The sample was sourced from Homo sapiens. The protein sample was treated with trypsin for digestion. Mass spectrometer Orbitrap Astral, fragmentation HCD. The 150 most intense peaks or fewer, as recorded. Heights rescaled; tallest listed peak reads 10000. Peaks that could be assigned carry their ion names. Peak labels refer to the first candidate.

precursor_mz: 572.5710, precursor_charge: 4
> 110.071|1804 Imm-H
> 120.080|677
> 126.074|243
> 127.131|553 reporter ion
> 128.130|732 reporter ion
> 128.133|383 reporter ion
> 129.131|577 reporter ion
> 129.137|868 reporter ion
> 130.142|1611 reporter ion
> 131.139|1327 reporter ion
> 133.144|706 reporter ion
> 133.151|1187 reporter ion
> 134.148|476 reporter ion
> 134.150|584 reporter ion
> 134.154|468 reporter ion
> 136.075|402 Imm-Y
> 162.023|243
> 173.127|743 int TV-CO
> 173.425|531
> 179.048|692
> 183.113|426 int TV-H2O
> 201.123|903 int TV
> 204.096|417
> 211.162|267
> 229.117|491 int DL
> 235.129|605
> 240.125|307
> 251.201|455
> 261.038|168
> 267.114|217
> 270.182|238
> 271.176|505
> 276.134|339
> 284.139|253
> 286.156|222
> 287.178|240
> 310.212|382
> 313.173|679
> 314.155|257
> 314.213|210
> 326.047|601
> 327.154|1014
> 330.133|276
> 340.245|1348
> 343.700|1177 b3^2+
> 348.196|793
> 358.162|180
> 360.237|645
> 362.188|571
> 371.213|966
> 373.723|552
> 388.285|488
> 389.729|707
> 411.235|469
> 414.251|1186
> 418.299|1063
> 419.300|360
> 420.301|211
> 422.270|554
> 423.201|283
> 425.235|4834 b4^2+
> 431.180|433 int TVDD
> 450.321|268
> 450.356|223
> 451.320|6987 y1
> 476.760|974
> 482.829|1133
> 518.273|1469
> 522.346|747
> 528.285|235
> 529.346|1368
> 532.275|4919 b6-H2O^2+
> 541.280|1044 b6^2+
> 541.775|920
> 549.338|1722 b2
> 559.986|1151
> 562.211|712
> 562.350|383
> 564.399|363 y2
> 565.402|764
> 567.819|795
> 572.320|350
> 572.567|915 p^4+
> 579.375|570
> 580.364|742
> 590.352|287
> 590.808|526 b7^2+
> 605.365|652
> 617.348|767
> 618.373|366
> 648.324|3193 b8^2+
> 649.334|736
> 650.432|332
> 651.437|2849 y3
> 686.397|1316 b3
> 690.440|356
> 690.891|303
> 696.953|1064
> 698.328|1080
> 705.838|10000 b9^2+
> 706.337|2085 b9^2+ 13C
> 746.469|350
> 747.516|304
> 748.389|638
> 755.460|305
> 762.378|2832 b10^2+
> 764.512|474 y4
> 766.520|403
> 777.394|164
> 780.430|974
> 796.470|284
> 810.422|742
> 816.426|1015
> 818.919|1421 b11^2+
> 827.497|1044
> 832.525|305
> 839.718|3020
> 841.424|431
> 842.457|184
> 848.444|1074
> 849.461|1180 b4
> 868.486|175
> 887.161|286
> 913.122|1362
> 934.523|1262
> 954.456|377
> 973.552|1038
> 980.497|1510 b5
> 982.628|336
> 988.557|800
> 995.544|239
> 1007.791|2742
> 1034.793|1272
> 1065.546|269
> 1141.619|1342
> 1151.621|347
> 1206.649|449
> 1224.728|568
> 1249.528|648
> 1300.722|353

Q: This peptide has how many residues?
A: Residue count: 14.

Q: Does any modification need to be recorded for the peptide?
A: Yes - a TMTpro tag on the N-terminus and a TMTpro tag on K14.

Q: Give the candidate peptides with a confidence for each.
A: [TMTpro]-MLHYMTVDDLLSLK[TMTpro]
Assignment confidence: 99%
Also possible: n/a

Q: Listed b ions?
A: b2, b3, b4, b5, b6, b7, b8, b9, b10 and b11.

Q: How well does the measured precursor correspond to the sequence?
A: The calculated m/z comes out at 572.5726, for an error of -2.8 ppm.

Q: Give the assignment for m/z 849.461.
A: m/z 849.461 is labelled b4, which refers to the first 4 residues (MLHY), charge 1+.